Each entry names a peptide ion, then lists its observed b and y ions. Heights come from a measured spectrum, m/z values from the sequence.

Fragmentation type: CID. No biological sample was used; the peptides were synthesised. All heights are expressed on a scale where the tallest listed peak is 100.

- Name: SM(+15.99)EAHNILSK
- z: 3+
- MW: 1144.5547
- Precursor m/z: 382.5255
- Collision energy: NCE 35
mass, I %, ion
147.113, 1, y1
234.145, 6, y2
235.075, 15, b2
286.610, 13, b5++
287.682, 1, y5++
343.632, 13, b6++
347.229, 21, y3
356.211, 15, y6++
364.117, 4, b3
391.730, 22, y7++
400.174, 6, b7++
435.154, 1, b4
456.251, 100, y8++
460.313, 7, y4
500.232, 3, b9++
529.769, 19, y9++
572.213, 1, b5
574.356, 13, y5
799.340, 1, b7

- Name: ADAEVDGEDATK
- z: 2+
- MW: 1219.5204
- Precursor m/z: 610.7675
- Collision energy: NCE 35
mass, I %, ion
187.071, 2, b2
248.160, 4, y2
258.108, 8, b3
319.198, 4, y3
387.151, 22, b4
434.225, 12, y4
482.217, 1, y9++
486.219, 37, b5
517.735, 26, y10++
563.267, 4, y5
575.249, 2, y11++
601.246, 46, b6
620.289, 31, y6
658.268, 2, b7
735.316, 100, y7
787.310, 8, b8
834.384, 73, y8
902.337, 4, b9
963.427, 17, y9
973.375, 7, b10
1034.464, 11, y10
1074.422, 7, b11

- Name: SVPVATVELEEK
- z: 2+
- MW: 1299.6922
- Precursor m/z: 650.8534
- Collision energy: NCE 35
mass, I %, ion
557.803, 100, y10++
847.441, 2, y7
918.478, 2, y8
1114.599, 7, y10

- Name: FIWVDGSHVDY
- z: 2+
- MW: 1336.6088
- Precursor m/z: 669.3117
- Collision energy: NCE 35
mass, I %, ion
261.160, 30, b2
297.108, 14, y2
310.637, 5, y5++
396.177, 5, y3
447.239, 28, b3
533.235, 7, y4
539.235, 56, y9++
546.307, 19, b4
578.775, 35, b10++
595.777, 7, y10++
620.267, 9, y5
661.334, 23, b5
677.289, 9, y6
792.316, 53, y7
805.388, 2, b7
891.384, 40, y8
942.447, 7, b8
1041.515, 23, b9
1077.464, 100, y9
1156.542, 23, b10

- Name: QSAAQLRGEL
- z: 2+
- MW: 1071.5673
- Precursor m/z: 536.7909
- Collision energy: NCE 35
mass, I %, ion
216.098, 11, b2
318.166, 22, y3
358.172, 22, b4
429.246, 11, y8++
471.244, 78, b9++
474.267, 89, y4
587.351, 100, y5
715.410, 56, y6
786.447, 33, y7
857.484, 33, y8